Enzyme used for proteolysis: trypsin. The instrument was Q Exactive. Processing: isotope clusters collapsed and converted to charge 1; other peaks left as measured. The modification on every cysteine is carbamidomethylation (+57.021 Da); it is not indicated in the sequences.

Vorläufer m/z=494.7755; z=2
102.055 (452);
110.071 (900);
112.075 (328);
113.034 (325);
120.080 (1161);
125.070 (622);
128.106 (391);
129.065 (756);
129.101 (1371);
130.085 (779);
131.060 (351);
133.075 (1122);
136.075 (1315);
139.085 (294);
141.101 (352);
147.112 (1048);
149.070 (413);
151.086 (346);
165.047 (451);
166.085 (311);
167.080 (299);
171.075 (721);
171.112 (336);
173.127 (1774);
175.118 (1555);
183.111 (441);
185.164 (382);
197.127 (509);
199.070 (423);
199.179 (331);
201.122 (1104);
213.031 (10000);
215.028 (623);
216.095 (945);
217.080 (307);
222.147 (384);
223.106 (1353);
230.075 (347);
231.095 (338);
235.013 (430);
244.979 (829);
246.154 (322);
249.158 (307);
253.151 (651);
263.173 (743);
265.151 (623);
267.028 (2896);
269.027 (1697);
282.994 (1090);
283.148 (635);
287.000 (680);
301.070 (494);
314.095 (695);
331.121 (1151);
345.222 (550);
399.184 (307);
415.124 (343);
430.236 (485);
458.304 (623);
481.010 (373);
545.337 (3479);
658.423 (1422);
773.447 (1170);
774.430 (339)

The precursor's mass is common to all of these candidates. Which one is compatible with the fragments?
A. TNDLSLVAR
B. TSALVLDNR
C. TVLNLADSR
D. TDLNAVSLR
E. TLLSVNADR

A, sequence TNDLSLVAR. The b and y ion matches total 9 for A, 1 for B, 2 for C, 3 for D and 1 for E.

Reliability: firm, 99%
Matched peaks:
175.118	y1 +R
246.154	y2 +A
345.222	y3 +V
458.304	y4 +L
545.337	y5 +S
658.423	y6 +L
773.447	y7 +D
216.095	b2 +TN
331.121	b3 +D
199.070	b2-NH3
314.095	b3-NH3